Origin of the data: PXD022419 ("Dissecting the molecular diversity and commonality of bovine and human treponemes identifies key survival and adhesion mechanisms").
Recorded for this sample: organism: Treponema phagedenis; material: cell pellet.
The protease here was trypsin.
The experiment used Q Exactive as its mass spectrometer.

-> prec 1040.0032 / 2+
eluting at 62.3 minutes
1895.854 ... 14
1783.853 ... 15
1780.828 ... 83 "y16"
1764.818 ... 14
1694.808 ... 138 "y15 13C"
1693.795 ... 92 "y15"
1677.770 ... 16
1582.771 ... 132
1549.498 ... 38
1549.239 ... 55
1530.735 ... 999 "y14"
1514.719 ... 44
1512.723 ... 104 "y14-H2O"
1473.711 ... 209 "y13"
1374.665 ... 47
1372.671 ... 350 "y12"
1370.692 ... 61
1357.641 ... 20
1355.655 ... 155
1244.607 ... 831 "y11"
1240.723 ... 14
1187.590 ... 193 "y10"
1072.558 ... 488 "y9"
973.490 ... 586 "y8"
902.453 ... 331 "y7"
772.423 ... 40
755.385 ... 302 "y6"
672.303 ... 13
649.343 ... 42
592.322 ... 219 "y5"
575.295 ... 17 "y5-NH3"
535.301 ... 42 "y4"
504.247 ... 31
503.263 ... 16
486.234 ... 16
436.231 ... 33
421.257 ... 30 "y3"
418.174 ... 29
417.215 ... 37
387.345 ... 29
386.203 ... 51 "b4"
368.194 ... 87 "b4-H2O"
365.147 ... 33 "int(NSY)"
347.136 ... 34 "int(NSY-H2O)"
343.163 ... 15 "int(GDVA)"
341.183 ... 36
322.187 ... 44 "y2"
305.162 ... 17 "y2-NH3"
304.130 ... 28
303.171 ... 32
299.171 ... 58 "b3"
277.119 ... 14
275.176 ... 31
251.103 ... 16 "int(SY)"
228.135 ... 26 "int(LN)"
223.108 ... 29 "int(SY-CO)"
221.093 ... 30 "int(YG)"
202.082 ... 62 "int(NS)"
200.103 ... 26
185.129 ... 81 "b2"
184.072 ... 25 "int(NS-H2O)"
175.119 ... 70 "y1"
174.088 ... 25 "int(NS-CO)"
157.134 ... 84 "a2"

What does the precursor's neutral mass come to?
2077.992 Da; that is (m/z − 1.00728) times 2.

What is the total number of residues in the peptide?
Its length is 19 residues.

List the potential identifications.
  ALNSYGTQGDVAFYGNVFR (secure)

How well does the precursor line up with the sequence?
We calculate m/z 1040.0002, so the error is +2.9 ppm.

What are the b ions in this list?
b2, b3 and b4.

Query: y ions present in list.
y1, y2, y3, y4, y5, y6, y7, y8, y9, y10, y11, y12, y13, y14, y15 and y16.

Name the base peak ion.
What appears at m/z 1530.735 is y14, namely the last 14 residues (GTQGDVAFYGNVFR), charge 1+.